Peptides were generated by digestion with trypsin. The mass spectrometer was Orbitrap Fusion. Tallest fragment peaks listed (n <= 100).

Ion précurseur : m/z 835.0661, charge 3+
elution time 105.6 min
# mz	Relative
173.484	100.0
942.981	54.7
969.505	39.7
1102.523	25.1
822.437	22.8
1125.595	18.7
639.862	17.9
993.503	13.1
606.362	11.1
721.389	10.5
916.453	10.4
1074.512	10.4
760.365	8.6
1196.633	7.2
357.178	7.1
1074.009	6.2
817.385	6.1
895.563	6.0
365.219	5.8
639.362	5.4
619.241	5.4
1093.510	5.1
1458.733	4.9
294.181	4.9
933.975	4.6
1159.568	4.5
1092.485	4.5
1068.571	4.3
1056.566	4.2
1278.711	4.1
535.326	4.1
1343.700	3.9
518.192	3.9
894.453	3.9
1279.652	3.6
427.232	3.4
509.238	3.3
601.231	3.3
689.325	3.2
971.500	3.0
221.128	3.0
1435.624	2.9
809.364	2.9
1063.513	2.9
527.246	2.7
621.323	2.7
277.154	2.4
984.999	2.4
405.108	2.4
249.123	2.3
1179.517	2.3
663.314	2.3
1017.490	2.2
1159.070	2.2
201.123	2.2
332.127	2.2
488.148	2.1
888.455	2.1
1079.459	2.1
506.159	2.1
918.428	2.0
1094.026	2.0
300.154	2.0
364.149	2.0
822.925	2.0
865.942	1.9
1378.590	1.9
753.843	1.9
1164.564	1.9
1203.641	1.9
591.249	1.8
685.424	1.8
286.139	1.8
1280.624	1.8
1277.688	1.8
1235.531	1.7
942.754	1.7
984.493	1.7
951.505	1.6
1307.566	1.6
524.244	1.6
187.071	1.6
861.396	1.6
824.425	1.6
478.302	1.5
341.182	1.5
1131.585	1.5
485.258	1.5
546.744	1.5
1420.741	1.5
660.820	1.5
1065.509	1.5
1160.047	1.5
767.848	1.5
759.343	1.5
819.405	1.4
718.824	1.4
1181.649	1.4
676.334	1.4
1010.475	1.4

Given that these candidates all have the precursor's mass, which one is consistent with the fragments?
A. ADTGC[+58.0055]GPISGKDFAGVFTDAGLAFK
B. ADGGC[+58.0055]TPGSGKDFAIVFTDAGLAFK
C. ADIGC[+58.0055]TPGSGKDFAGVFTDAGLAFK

C = ADIGC[+58.0055]TPGSGKDFAGVFTDAGLAFK. Series b and y, matched ions: 22 for A, 15 for B and 30 for C.

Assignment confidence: very strong
Peaks accounted for: y19(2+) = 942.981; y9 = 969.505; y22(2+) = 1102.523; y8 = 822.437; y11 = 1125.595; y20(2+) = 993.503; y6 = 606.362; y7 = 721.389; y21(2+) isotope = 1074.512; y12 = 1196.633; b4 = 357.178; y21(2+) = 1074.009; y3 = 365.219; b6 = 619.241; y22-18(2+) = 1093.510; y14 = 1458.733; y2 = 294.181; y19-18(2+) = 933.975; y23(2+) isotope = 1159.568; y10 = 1068.571; y5 = 535.326; y13 = 1343.700; b5 = 518.192; y18(2+) = 894.453; int(PGSGK) = 427.232; b6-18 = 601.231; b15 = 1435.624; y2-17 = 277.154; y20-17(2+) = 984.999; y23(2+) = 1159.070; int(IGC[+58.0055]) = 332.127; b3 = 300.154; y17(2+) = 865.942; b14 = 1378.590; a6 = 591.249; int(DIG) = 286.139; y20-18(2+) = 984.493; y9-18 = 951.505; b13 = 1307.566; b2 = 187.071; y4 = 478.302; y9(2+) = 485.258; y21-17(2+) = 1065.509; b16(2+) = 767.848
Further peaks fit a co-eluting peptide: TFDTFC[+58.0055]PLGPALVTK, 2+, precursor 834.42. Ions: b2 = 249.123; b3 = 364.149; y7 = 685.424; y9 = 895.563; y11 = 1203.641